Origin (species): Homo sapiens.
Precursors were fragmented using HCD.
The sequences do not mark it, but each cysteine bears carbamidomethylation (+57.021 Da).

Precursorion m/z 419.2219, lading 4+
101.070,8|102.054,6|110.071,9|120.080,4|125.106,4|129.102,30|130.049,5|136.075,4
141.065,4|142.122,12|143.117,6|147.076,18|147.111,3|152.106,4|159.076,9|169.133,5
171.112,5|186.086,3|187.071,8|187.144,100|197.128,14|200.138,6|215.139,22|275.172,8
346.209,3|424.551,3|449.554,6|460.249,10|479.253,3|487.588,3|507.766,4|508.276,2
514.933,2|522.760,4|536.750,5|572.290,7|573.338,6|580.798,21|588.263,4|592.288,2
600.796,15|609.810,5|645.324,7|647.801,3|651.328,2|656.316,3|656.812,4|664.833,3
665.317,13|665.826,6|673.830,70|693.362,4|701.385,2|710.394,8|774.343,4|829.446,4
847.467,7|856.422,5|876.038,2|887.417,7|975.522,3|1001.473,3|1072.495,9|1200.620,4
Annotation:
147.076: y(1)
275.172: y(2)
346.209: y(3)
460.249: y(5)
573.338: y(6)
710.394: y(7)
847.467: y(8)
975.522: y(9)
580.798: y(11)++
645.324: y(12)++
673.830: y(13)++
449.554: y(13)+++
215.139: b(2)
424.551: b(12)+++
664.833: b(13)++
130.049: y(1)-NH3
693.362: y(7)-NH3
572.290: y(11)-NH3++
665.317: y(13)-NH3++
197.128: b(2)-H2O
656.316: b(13)-NH3++
187.144: a(2)
143.117: int. IG-CO
159.076: int. GE-CO
171.112: int. IG
186.086: int. GQ
187.071: int. GE
200.138: int. AK
101.070: Q immonium
102.054: E immonium
110.071: H immonium
656.812: b(13)-NH3++ M+1
Rank 1: LTIGEGQQHHLGGAKQ
Chance of being right: 0.99
Chemical formula: C71H116N24O23; Error: -3.6 ppm; Share of listed intensity explained: 71%; From protein: Fibrinogen gamma chain (FGG, P02679); Position in protein: 418-433; Protein's organism: Homo sapiens